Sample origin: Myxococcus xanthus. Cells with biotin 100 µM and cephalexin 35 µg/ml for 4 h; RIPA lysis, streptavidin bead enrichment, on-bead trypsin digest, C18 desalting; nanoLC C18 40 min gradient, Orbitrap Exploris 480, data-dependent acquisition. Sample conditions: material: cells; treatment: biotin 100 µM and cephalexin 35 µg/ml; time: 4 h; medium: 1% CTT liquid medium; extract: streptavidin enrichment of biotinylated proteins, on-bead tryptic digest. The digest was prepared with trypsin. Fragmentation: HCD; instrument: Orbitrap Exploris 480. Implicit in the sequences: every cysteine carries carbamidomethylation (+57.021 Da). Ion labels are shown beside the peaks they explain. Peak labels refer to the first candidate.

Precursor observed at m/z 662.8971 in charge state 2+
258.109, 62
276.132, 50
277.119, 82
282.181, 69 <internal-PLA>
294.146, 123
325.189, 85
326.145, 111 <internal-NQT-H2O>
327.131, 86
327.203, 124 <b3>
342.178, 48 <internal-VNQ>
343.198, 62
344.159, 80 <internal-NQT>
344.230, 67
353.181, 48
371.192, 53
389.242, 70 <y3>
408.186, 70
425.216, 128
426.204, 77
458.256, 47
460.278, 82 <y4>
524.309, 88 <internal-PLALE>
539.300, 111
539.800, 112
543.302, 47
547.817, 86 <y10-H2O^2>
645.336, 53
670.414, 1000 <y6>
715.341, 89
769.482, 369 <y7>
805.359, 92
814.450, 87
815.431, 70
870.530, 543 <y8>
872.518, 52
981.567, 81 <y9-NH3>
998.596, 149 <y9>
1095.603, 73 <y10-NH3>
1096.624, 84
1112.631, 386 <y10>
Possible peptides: {"IVNQTVPLALEK": "99%"}
Modified residues: none; Error: +2.6 ppm; Intensity explained: 65%; Measured neutral mass: 1323.780 Da; Order not fixed by the main ion series: I1-V2, P7-L8, L10-K12